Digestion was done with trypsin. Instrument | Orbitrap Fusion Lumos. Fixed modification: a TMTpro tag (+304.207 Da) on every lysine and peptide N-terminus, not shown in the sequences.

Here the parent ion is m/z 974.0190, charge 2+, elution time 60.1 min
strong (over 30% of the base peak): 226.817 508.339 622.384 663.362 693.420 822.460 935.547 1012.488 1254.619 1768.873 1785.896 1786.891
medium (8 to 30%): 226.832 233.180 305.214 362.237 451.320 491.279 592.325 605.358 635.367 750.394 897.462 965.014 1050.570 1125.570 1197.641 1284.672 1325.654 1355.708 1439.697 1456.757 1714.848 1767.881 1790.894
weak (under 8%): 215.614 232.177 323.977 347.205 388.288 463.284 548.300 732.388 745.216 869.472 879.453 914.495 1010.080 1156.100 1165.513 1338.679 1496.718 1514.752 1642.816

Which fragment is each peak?
b7	1012.488
y4	693.420
b9	1254.619
b4	663.362
y2	508.339
y6	935.547
y3	622.384
y5	822.460
precursor-H2O(2+)	965.014
b8	1125.570
b5	750.394
b2	491.279
b3	592.325
y7	1050.570
b11	1439.697
y9	1284.672
y1	451.320
tag ion	305.214
b10	1325.654
y10	1355.708
y11	1456.757
b1	362.237
y8	1197.641
y3-NH3	605.358
a4	635.367
b6	897.462
b12	1496.718
a2	463.284
a6	869.472
y10-NH3	1338.679
b6-H2O	879.453
b5-H2O	732.388

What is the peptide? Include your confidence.
GETASFDIEANGK
Reliability: 99%

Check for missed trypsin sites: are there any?
Zero missed sites.